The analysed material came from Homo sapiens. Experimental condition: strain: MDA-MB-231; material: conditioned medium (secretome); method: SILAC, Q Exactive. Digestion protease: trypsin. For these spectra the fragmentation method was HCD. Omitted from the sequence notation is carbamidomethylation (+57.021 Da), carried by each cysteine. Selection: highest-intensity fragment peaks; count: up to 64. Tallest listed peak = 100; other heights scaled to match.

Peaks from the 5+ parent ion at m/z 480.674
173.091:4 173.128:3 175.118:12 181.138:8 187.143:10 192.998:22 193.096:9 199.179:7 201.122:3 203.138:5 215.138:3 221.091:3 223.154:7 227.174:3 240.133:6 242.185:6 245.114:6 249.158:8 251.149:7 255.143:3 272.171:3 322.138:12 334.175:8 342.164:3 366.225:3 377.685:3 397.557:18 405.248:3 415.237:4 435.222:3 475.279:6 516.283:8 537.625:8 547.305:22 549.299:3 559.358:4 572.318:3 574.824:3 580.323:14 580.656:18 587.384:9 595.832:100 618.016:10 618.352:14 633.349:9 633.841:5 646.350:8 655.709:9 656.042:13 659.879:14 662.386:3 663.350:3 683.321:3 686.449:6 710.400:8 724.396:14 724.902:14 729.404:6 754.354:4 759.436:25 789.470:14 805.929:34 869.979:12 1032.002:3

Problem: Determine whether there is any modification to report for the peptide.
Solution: No modifications to list.

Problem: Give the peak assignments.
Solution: {"175.118": "y1", "187.143": "a2", "193.096": "internal GY-CO", "199.179": "internal II-CO", "215.138": "b2", "221.091": "internal GY", "227.174": "internal II", "242.185": "internal IK", "255.143": "y2-NH3", "272.171": "y2", "322.138": "internal TGY", "334.175": "internal GYI", "397.557": "y11+++", "405.248": "internal IKY", "435.222": "b4", "475.279": "y8++", "537.625": "y14+++", "547.305": "y10++", "549.299": "internal KYEK", "580.323": "y15+++", "580.656": "y15+++ iso1", "595.832": "y11++", "618.016": "y16+++", "618.352": "y16+++ iso1", "655.709": "y17+++", "656.042": "y17+++ iso1", "659.879": "y12++", "724.396": "y13++", "724.902": "y13++ iso1", "805.929": "y14++", "869.979": "y15++"}

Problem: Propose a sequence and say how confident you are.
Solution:
#1 ITGYIIKYEKPGSPPREVVPR | 99%

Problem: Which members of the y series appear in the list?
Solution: y1, y2, y8, y10, y11, y12, y13, y14, y15, y16 and y17.

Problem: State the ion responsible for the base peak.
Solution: m/z 595.832 is identified as y11++, representing the last 11 residues (PGSPPREVVPR), charge 2+.

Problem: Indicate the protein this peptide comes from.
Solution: Fibronectin (FN1, P02751), residues 2021 to 2041.